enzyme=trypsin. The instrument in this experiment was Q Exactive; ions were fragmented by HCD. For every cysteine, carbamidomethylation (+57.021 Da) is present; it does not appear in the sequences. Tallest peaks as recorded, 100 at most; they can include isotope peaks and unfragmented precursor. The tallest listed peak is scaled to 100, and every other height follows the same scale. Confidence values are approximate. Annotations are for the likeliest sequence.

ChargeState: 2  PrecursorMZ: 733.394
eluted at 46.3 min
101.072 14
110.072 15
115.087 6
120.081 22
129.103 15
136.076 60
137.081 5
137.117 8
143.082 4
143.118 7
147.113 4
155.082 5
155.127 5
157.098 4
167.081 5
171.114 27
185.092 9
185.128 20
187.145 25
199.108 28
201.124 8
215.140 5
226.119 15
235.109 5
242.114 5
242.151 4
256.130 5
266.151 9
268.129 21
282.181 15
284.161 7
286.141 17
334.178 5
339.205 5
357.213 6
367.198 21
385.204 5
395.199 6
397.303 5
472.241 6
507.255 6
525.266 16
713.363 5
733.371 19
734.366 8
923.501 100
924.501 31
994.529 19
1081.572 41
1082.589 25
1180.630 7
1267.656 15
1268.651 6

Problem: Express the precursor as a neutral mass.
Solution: Evaluating 2 × (m/z − 1.00728) gives 1464.773 Da.

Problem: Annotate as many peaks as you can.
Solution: y8 (923.501), y10 (1081.572), y8 13C (924.501), b2 (199.108), a2 (171.114), b4-H2O (367.198), b3-H2O (268.129), y1 (185.128), y9 (994.529), b3 (286.141), b6-H2O (525.266), y2 (282.181), y12 (1267.656), int(PSV-H2O) (266.151), int(PS) (185.092), int(LS) (201.124), y11 (1180.630), int(PSV) (284.161), b5 (472.241), a4 (357.213), y12 13C (1268.651), y6 (713.363), int(SAP) (256.130), b4 (385.204), int(PS-H2O) (167.081), int(PS-CO) (157.098)

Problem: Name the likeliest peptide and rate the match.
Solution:
1) TPSVSAPLALSCPR[Label:13C(6)15N(4)] (almost certain, 99%)

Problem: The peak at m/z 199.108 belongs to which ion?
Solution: m/z 199.108 is labelled b2, which refers to the first 2 residues (TP), charge 1+.

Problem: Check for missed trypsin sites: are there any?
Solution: Count: 0.

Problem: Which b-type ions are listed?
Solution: b2, b3, b4 and b5.